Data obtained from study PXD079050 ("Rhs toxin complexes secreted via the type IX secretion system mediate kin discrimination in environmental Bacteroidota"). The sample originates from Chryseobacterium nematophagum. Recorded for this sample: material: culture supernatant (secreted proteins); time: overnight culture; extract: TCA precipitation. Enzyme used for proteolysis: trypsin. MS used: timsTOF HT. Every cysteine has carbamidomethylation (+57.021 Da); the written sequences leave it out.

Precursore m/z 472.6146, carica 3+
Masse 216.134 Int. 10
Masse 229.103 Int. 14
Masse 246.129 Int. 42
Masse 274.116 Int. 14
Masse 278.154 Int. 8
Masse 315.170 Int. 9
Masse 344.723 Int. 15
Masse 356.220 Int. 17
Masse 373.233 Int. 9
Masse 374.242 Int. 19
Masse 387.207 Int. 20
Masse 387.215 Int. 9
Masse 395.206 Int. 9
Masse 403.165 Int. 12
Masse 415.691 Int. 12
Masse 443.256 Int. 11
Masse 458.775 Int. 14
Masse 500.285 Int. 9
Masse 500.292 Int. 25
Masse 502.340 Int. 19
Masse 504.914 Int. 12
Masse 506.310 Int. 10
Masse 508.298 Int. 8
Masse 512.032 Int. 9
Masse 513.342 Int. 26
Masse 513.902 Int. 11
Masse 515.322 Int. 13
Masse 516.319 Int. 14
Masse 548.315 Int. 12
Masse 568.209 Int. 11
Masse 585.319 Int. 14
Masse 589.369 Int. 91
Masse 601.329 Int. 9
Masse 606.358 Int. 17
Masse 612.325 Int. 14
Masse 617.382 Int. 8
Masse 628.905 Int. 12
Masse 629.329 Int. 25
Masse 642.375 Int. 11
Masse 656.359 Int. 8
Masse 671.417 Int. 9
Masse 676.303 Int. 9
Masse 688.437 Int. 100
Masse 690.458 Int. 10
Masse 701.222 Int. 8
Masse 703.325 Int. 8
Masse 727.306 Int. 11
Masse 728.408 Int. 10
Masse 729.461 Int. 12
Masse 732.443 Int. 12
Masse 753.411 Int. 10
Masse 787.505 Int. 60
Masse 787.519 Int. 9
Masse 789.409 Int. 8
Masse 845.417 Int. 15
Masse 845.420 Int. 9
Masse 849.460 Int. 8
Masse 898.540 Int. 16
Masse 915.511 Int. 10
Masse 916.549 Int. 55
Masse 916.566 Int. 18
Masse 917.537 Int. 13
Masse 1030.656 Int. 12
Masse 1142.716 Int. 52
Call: CILLEVVSKVQK [0.99]
Mods: only the fixed ones | Elemental formula: C63H114N16O18S | Monoisotopic mass: 1414.8218 Da | Matched intensity: 56% | Taxon: Chryseobacterium nematophagum | Precursor neutral mass: 1414.822 Da
Peak identities:
Masse 216.134 Int. 10 "SK internal"
Masse 229.103 Int. 14 "none"
Masse 246.129 Int. 42 "a2"
Masse 274.116 Int. 14 "none"
Masse 278.154 Int. 8 "none"
Masse 315.170 Int. 9 "none"
Masse 344.723 Int. 15 "y6 2+"
Masse 356.220 Int. 17 "LLE internal"
Masse 373.233 Int. 9 "none"
Masse 374.242 Int. 19 "y3"
Masse 387.207 Int. 20 "b3"
Masse 387.215 Int. 9 "none"
Masse 395.206 Int. 9 "none"
Masse 403.165 Int. 12 "none"
Masse 415.691 Int. 12 "none"
Masse 443.256 Int. 11 "none"
Masse 458.775 Int. 14 "y8 2+"
Masse 500.285 Int. 9 "none"
Masse 500.292 Int. 25 "b4"
Masse 502.340 Int. 19 "y4"
Masse 504.914 Int. 12 "none"
Masse 506.310 Int. 10 "y9-H2O 2+"
Masse 508.298 Int. 8 "none"
Masse 512.032 Int. 9 "none"
Masse 513.342 Int. 26 "none"
Masse 513.902 Int. 11 "none"
Masse 515.322 Int. 13 "y9 2+"
Masse 516.319 Int. 14 "none"
Masse 548.315 Int. 12 "none"
Masse 568.209 Int. 11 "none"
Masse 585.319 Int. 14 "none"
Masse 589.369 Int. 91 "y5"
Masse 601.329 Int. 9 "none"
Masse 606.358 Int. 17 "none"
Masse 612.325 Int. 14 "none"
Masse 617.382 Int. 8 "none"
Masse 628.905 Int. 12 "none"
Masse 629.329 Int. 25 "b5"
Masse 642.375 Int. 11 "none"
Masse 656.359 Int. 8 "none"
Masse 671.417 Int. 9 "y6-NH3"
Masse 676.303 Int. 9 "none"
Masse 688.437 Int. 100 "y6"
Masse 690.458 Int. 10 "none"
Masse 701.222 Int. 8 "none"
Masse 703.325 Int. 8 "none"
Masse 727.306 Int. 11 "none"
Masse 728.408 Int. 10 "b6"
Masse 729.461 Int. 12 "none"
Masse 732.443 Int. 12 "none"
Masse 753.411 Int. 10 "none"
Masse 787.505 Int. 60 "y7"
Masse 787.519 Int. 9 "none"
Masse 789.409 Int. 8 "none"
Masse 845.417 Int. 15 "none"
Masse 845.420 Int. 9 "none"
Masse 849.460 Int. 8 "none"
Masse 898.540 Int. 16 "y8-H2O"
Masse 915.511 Int. 10 "none"
Masse 916.549 Int. 55 "y8"
Masse 916.566 Int. 18 "none"
Masse 917.537 Int. 13 "none"
Masse 1030.656 Int. 12 "none"
Masse 1142.716 Int. 52 "y10"